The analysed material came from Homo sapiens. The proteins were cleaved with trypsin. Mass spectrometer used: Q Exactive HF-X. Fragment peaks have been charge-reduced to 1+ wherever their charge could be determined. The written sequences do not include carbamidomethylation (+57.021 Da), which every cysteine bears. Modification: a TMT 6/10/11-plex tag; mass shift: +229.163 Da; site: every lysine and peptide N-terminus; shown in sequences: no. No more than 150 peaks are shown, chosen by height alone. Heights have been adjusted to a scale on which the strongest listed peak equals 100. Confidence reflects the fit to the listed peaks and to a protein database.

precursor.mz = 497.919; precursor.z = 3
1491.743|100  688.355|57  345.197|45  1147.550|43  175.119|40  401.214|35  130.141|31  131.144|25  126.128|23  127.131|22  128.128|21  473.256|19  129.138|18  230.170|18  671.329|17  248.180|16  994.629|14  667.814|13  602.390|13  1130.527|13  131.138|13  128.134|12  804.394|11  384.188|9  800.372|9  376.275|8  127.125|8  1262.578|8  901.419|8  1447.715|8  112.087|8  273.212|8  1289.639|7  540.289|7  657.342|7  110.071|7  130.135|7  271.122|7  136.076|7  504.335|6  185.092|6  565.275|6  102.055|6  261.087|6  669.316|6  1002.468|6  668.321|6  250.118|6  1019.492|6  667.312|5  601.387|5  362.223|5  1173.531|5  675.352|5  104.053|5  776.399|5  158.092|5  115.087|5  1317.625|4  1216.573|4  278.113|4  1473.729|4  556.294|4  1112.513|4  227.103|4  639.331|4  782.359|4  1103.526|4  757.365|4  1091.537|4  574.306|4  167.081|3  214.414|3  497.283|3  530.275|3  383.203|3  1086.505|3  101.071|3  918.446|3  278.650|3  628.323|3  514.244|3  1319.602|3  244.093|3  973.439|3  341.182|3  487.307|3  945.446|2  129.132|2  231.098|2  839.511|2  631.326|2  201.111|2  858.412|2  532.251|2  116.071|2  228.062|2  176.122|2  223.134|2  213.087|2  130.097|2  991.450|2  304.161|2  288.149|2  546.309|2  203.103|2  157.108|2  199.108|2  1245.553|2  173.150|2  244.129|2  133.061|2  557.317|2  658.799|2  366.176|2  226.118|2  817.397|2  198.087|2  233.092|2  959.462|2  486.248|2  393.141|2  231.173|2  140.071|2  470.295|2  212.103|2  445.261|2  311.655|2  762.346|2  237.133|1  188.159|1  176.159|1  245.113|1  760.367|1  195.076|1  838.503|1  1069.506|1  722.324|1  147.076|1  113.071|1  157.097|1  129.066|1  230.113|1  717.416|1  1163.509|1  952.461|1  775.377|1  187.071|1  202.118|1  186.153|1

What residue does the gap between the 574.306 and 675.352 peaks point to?
The distance between the peaks is 101.046, which fits the residue mass of threonine (T), 101.048.

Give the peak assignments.
175.119 -> y1, 304.161 -> y2, 401.214 -> y3, 201.111 -> y3++, 557.317 -> y4, 688.355 -> y5, 817.397 -> y6, 918.446 -> y7, 1019.492 -> y8, 1147.550 -> y9, 345.197 -> b1, 473.256 -> b2, 574.306 -> b3, 675.352 -> b4, 804.394 -> b5, 1091.537 -> b7, 1317.625 -> b9, 157.108 -> y1-H2O, 158.092 -> y1-NH3, 383.203 -> y3-H2O, 384.188 -> y3-NH3, 540.289 -> y4-NH3, 671.329 -> y5-NH3, 800.372 -> y6-NH3, 901.419 -> y7-NH3, 1002.468 -> y8-NH3, 1130.527 -> y9-NH3, 565.275 -> y9-H2O++, 556.294 -> b3-H2O, 657.342 -> b4-H2O, 445.261 -> a2, 546.309 -> a3, 776.399 -> a5, 1289.639 -> a9, 1491.743 -> parent, 185.092 -> int TT-H2O, 199.108 -> int PE-CO, 202.118 -> int QT-CO, 203.103 -> int TT, 212.103 -> int QT-H2O, 213.087 -> int TE-H2O, 227.103 -> int PE, 230.113 -> int QT, 231.098 -> int TE, 288.149 -> int MR, 514.244 -> int EMRP, 101.071 -> immonium Q, 102.055 -> immonium E, 104.053 -> immonium M, 112.087 -> immonium R-NH3, 230.170 -> intact tag, 126.128 -> tag reporter, 127.125 -> tag reporter, 127.131 -> tag reporter, 128.128 -> tag reporter, 128.134 -> tag reporter, 129.132 -> tag reporter, 129.138 -> tag reporter, 130.135 -> tag reporter, 130.141 -> tag reporter, 131.138 -> tag reporter, 131.144 -> tag reporter, 176.122 -> y1 isotope, 231.173 -> intact tag isotope

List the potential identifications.
N(+0.98)QTTEMRPER
Estimated probability: 0.99

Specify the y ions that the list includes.
y1, y2, y3, y4, y5, y6, y7, y8 and y9.

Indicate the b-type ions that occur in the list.
b1, b2, b3, b4, b5, b7 and b9.

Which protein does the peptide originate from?
Cornulin (CRNN, Q9UBG3), residues 201 to 210.

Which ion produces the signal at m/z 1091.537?
Assignment for m/z 1091.537: b7, i.e. the first 7 residues (NQTTEMR), charge 1+.